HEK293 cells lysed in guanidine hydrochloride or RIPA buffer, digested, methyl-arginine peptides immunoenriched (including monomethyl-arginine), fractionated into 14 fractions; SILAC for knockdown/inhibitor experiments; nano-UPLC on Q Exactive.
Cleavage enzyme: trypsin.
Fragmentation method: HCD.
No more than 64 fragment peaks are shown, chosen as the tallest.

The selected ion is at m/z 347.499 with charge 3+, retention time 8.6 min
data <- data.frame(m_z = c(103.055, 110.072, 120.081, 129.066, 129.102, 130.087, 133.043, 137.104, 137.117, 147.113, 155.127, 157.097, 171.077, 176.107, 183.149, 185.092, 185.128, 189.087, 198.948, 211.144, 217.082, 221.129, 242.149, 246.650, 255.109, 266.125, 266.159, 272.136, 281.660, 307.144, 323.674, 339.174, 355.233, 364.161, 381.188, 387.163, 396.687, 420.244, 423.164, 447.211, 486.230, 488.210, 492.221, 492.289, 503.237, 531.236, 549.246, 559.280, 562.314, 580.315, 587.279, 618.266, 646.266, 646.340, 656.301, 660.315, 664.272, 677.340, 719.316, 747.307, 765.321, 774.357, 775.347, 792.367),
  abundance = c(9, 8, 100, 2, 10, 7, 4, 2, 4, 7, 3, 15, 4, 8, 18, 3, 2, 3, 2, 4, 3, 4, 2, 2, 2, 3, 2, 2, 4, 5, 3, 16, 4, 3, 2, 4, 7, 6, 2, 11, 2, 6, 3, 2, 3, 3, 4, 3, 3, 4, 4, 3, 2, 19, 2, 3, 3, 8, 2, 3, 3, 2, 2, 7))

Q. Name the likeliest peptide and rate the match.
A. FTDDRVC(cam)K [0.99]

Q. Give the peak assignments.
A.
- y(1), 147.113
- y(2), 307.144
- y(4), 562.314
- y(4)++, 281.660
- y(5), 677.340
- y(5)++, 339.174
- y(6), 792.367
- y(6)++, 396.687
- y(7)++, 447.211
- y(1)-H2O, 129.102
- y(1)-NH3, 130.087
- y(5)-NH3, 660.315
- y(6)-H2O, 774.357
- y(6)-NH3, 775.347
- a(2), 221.129
- TD-CO internal, 189.087
- TD internal, 217.082
- DR internal, 272.136
- DDR internal, 387.163
- DDRV internal, 486.230
- TDDR internal, 488.210
- DRVC(cam) internal, 531.236
- imm. F, 120.081
- imm. C(cam), 133.043

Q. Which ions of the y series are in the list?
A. y1, y2, y4, y5, y6 and y7.

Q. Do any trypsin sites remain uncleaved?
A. It contains 1, located after R5.

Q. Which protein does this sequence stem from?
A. Putative RNA-binding protein Luc7-like 1 (LUC7L, Q9NQ29), residues 30 to 37.

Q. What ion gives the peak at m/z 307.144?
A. mz=307.144; ion=y(2); description=the last 2 residues (CK), charge 1+